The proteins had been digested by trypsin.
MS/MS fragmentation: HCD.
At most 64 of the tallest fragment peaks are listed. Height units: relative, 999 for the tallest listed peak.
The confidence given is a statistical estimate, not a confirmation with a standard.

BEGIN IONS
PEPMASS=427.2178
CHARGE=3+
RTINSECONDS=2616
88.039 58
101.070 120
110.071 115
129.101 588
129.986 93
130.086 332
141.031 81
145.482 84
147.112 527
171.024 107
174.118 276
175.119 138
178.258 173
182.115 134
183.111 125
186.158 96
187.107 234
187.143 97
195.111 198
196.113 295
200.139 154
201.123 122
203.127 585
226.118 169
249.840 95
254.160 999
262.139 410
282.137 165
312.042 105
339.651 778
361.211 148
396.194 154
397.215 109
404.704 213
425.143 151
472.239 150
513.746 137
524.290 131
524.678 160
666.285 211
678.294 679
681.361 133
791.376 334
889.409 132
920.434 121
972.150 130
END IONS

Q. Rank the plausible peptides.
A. {"RPHGDDLQVDK": "firm"}

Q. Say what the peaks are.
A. 147.112 = y1, 262.139 = y2, 361.211 = y3, 513.746 = y9++, 254.160 = b2, 196.113 = b3++, 282.137 = b5++, 678.294 = b6, 339.651 = b6++, 791.376 = b7, 396.194 = b7++, 129.101 = y1-H2O, 130.086 = y1-NH3, 472.239 = y4-NH3, 187.107 = b3-H2O++, 425.143 = int. HGDD, 88.039 = D immonium, 101.070 = Q immonium, 110.071 = H immonium

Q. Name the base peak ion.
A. m/z 254.160 is assigned as b2, that is, the first 2 residues (RP), charge 1+.

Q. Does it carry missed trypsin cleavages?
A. No missed sites.

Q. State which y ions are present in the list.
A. y1, y2, y3 and y9.